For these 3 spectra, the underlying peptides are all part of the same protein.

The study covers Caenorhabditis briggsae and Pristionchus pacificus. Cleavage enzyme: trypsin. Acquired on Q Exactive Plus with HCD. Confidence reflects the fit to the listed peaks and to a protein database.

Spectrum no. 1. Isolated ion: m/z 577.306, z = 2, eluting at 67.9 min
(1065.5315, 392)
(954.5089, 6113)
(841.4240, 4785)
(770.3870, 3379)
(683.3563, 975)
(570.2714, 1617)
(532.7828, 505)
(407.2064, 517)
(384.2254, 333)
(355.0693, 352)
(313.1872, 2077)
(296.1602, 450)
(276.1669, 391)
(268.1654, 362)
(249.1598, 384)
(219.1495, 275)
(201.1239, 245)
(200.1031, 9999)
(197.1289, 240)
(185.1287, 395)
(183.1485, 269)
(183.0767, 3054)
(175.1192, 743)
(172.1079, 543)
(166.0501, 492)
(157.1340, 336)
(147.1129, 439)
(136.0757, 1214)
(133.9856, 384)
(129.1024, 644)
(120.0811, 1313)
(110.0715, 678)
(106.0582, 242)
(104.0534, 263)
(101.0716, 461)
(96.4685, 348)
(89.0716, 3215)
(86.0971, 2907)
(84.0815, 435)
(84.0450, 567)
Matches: {"AQLASLYMTR": "99%"}
Interpreted peaks: 175.12 = y1; 276.17 = y2; 407.21 = y3; 570.27 = y4; 683.36 = y5; 770.39 = y6; 841.42 = y7; 954.51 = y8; 200.10 = b2; 313.19 = b3; 384.23 = b4; 1065.53 = y9-17; 532.78 = y9-18^2+; 183.08 = b2-17; 296.16 = b3-17; 172.11 = a2; 157.13 = int(LA-28); 185.13 = int(LA); 201.12 = int(SL); 84.05 = imm Q-17; 86.10 = imm L/I; 101.07 = imm Q; 104.05 = imm M; 136.08 = imm Y

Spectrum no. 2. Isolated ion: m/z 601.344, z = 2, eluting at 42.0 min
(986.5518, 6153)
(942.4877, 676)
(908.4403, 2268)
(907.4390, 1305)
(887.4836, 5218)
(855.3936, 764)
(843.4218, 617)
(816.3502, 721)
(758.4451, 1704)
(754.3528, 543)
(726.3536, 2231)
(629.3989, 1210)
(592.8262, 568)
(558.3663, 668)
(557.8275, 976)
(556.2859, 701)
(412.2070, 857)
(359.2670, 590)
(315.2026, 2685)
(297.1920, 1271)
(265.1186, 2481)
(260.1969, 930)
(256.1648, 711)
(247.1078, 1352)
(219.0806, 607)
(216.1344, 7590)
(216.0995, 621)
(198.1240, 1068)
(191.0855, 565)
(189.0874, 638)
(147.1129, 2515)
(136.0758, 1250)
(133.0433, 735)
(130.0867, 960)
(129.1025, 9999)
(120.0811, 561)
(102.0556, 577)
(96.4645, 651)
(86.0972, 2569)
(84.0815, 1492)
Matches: {"SKVEEAAQVLK": "99%"}
Interpreted peaks: 147.11 = y1; 260.20 = y2; 359.27 = y3; 558.37 = y5; 629.40 = y6; 758.45 = y7; 887.48 = y8; 986.55 = y9; 557.83 = y10^2+; 216.13 = b2; 315.20 = b3; 843.42 = b8; 942.49 = b9; 129.10 = y1-18; 130.09 = y1-17; 198.12 = b2-18; 297.19 = b3-18; 592.83 = parent-17^2+; 84.08 = imm K-17; 86.10 = imm L/I; 102.06 = imm E

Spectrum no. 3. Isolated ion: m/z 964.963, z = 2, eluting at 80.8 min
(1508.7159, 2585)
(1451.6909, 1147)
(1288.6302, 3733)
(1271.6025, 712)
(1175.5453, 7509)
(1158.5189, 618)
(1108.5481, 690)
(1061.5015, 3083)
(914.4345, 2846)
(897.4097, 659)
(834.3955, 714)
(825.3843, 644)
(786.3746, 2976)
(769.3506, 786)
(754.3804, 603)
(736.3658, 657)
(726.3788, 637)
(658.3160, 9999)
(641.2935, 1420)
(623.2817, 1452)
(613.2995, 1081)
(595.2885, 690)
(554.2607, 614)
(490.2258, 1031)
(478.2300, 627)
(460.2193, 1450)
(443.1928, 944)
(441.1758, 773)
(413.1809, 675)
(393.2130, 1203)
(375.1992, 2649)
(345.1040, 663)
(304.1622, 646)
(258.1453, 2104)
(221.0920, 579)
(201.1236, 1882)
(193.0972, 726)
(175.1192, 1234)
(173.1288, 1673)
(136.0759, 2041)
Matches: {"SLGYGYINFQQPADAER": "99%"}
Interpreted peaks: 175.12 = y1; 304.16 = y2; 375.20 = y3; 490.23 = y4; 658.32 = y6; 786.37 = y7; 914.43 = y8; 1061.50 = y9; 1175.55 = y10; 1288.63 = y11; 1451.69 = y12; 1508.72 = y13; 201.12 = b2; 258.15 = b3; 478.23 = b5; 641.29 = b6; 754.38 = b7; 1271.60 = b11; 769.35 = y7-17; 897.41 = y8-17; 1158.52 = y10-17; 460.22 = b5-18; 623.28 = b6-18; 736.37 = b7-18; 173.13 = a2; 613.30 = a6; 726.38 = a7; 193.10 = int(GY-28); 221.09 = int(GY); 441.18 = int(GYGY); 136.08 = imm Y

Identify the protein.
Pab-1 (WBGene00109652, A0A2A6B4K7, Pristionchus pacificus).

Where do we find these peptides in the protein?
SLGYGYINFQQPADAER (694-710), AQLASLYMTR (1023-1032), SKVEEAAQVLK (1246-1256).

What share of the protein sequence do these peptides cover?
The peptides include 38 of the 1263 residues of the protein (3%).